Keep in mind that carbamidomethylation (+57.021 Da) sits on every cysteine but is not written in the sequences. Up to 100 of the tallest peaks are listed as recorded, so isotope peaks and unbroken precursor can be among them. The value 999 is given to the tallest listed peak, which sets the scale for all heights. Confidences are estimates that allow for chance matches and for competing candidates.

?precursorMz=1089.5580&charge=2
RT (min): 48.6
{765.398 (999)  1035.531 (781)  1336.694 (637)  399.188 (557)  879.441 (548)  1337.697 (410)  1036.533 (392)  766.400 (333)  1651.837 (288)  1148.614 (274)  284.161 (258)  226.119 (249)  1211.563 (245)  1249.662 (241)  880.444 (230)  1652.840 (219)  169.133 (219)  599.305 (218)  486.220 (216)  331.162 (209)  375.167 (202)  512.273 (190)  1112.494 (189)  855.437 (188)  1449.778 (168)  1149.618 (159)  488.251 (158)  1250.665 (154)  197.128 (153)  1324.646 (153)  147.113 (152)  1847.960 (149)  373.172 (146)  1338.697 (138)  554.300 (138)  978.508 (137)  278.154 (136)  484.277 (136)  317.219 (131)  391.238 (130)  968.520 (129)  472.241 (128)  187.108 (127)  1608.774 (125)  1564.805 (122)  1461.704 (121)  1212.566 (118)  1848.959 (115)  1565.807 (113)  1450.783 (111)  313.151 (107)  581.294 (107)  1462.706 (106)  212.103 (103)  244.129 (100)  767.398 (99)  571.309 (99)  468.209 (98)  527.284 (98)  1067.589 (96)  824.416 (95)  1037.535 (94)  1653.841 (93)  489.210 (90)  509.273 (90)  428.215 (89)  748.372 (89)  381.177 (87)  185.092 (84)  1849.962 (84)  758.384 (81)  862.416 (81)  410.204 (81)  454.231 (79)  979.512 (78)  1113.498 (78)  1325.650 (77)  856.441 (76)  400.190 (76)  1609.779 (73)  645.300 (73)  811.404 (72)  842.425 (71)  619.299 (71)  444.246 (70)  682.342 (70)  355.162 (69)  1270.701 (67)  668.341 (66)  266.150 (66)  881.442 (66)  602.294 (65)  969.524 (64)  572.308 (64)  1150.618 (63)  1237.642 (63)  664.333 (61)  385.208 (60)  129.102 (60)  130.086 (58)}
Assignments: 147.113 y1+; 278.154 y2+; 391.238 y3+; 554.300 y4+; 668.341 y5+; 765.398 y6+; 879.441 y7+; 978.508 y8+; 1035.531 y9+; 1148.614 y10+; 1249.662 y11+; 1336.694 y12+; 1449.778 y13+; 1564.805 y14+; 1651.837 y15+; 1847.960 y17+; 244.129 b3+; 331.162 b4+; 428.215 b5+; 527.284 b6+; 842.425 b9+; 129.102 y1-H2O+; 130.086 y1-NH3+; 748.372 y6-NH3+; 862.416 y7-NH3+; 226.119 b3-H2O+; 313.151 b4-H2O+; 410.204 b5-H2O+; 509.273 b6-H2O+; 824.416 b9-H2O+; 169.133 PV-CO internal; 185.092 SP internal; 187.108 SV internal; 197.128 PV internal; 212.103 NP internal; 266.150 VSP-H2O internal; 284.161 VSP internal; 375.167 PNY internal; 399.188 PVSD internal; 488.251 PNYL internal; 489.210 NPNY internal; 512.273 PVSDI internal; 599.305 PVSDIS internal; 400.190 PVSD internal isotope; 766.400 y6+ isotope; 767.398 y6+ 2nd isotope; 880.444 y7+ isotope; 881.442 y7+ 2nd isotope; 979.512 y8+ isotope; 1036.533 y9+ isotope; 1037.535 y9+ 2nd isotope; 1149.618 y10+ isotope; 1150.618 y10+ 2nd isotope; 1250.665 y11+ isotope; 1337.697 y12+ isotope; 1338.697 y12+ 2nd isotope; 1450.783 y13+ isotope; 1565.807 y14+ isotope; 1652.840 y15+ isotope; 1653.841 y15+ 2nd isotope; 1848.959 y17+ isotope; 1849.962 y17+ 2nd isotope
Matches:
1. GSVSPVSDISTLGVNPNYLMK, 0.99
Theoretical neutral mass: 2177.1038 Da
Precursor mass error: -1.1 ppm
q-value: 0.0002
Precursor neutral mass: 2177.101 Da
Cleavage: one end was not made by the enzyme
Order taken from the database: G1-V3

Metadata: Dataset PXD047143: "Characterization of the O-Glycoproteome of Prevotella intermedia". Origin (species): Prevotella intermedia ATCC 25611 = DSM 20706. Sample details: strain: ATCC 25611. Peptides were produced with trypsin as the protease. The instrument in this experiment was Orbitrap Fusion Lumos.